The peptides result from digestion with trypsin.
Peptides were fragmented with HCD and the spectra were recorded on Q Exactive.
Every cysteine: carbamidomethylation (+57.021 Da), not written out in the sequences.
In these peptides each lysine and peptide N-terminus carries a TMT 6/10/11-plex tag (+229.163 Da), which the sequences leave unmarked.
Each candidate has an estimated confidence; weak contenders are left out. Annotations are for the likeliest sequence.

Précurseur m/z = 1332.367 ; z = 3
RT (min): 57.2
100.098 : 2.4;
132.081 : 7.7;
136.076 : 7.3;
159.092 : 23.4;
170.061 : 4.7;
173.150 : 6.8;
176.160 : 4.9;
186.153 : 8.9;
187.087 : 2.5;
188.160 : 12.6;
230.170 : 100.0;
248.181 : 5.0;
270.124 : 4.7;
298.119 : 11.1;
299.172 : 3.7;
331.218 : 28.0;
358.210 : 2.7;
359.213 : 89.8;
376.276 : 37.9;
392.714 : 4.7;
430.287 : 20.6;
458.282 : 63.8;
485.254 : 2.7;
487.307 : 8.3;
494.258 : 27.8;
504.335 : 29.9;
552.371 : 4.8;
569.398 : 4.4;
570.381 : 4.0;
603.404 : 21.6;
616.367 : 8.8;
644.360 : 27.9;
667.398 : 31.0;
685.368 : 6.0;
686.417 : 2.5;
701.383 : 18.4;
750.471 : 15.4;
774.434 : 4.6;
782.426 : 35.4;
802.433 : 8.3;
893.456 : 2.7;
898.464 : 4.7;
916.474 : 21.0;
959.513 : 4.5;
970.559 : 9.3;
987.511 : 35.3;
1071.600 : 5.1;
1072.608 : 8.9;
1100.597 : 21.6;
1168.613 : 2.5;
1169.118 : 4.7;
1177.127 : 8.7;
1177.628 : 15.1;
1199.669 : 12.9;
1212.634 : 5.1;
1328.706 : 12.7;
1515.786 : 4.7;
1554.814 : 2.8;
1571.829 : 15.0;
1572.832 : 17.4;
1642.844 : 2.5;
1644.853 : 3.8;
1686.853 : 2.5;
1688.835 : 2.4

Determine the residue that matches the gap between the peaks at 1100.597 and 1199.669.
Gap 99.072: valine (V), residue mass 99.068.

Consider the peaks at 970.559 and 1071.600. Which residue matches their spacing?
A residue mass of 101.048, that of threonine (T), matches the observed gap of 101.041.

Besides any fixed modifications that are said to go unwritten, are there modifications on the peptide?
None to report.

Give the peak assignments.
376.276 [y1 +K], 504.335 [y2 +Q], 603.404 [y3 +V], 750.471 [y4 +F], 970.559 [y6 +GY], 1071.600 [y7 +T], 1571.829 [y12], 1686.853 [y13 +D], 1177.127 [y17 2+], 359.213 [b1 +E], 458.282 [b2 +V], 644.360 [b3 +W], 701.383 [b4 +G], 802.433 [b5 +T], 916.474 [b6 +N], 987.511 [b7 +A], 1100.597 [b8 +L], 1199.669 [b9 +V], 1328.706 [b10 +E], 1642.844 [b12 +WQ], 1212.634 [b17 2+], 487.307 [y2-NH3], 1554.814 [y12-NH3], 1168.613 [y17-NH3 2+], 898.464 [b6-H2O], 331.218 [a1], 430.287 [a2], 616.367 [a3], 774.434 [a5], 959.513 [a7], 299.172 [int(NAL)], 552.371 [int(PPK)], 667.398 [int(PPKD)], 685.368 [int(PKDD)], 782.426 [int(PPKDD)], 136.076 [Y immonium], 159.092 [W immonium], 230.170 [whole tag], 1169.118 [y17-NH3 2+ 13C], 1177.628 [y17 2+ 13C], 1572.832 [y12 13C]

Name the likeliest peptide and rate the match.
EVWGTNALVEWQPPKDDGNSEITGYFVQK
Match probability: 0.99

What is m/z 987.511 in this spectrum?
The identity of the m/z 987.511 peak is b7: the first 7 residues (EVWGTNA), charge 1+.